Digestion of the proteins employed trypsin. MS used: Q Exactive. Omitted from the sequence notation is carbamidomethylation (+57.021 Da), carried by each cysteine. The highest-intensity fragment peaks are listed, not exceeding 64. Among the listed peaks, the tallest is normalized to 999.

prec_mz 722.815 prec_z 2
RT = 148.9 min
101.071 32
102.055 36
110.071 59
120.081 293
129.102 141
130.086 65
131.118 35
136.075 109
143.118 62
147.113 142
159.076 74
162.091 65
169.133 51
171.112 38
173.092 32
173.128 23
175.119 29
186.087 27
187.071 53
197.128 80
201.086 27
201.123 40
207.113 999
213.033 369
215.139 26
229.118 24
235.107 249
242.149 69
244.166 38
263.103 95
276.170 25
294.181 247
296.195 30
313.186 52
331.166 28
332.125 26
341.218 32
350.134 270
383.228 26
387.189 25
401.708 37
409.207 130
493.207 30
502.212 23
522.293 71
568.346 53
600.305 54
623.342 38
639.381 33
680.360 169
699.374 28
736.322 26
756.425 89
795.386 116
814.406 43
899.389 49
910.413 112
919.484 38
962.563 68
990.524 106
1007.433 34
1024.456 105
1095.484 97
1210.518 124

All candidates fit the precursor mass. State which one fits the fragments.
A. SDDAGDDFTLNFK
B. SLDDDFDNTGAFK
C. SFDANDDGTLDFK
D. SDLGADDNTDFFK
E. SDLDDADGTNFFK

Option C. Ion matches (b and y): 2 for A, 3 for B, 13 for C, 2 for D and 2 for E.

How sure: 99%
Assigned peaks: F immonium at 120.081, y1-H2O+ at 129.102, y1-NH3+ at 130.086, y1+ at 147.113, int(GT) at 159.076, int(AN) at 186.087, int(DA) at 187.071, int(TL-H2O) at 197.128, int(LD-CO) at 201.123, a2+ at 207.113, int(TL) at 215.139, int(LD) at 229.118, b2+ at 235.107, int(FD) at 263.103, y2-H2O+ at 276.170, y2+ at 294.181, b3-H2O+ at 332.125, b3+ at 350.134, int(DGTL) at 387.189, y3+ at 409.207, y4+ at 522.293, y5+ at 623.342, y6+ at 680.360, y7+ at 795.386, y8+ at 910.413, y9-NH3+ at 1007.433, y9+ at 1024.456, y10+ at 1095.484, y11+ at 1210.518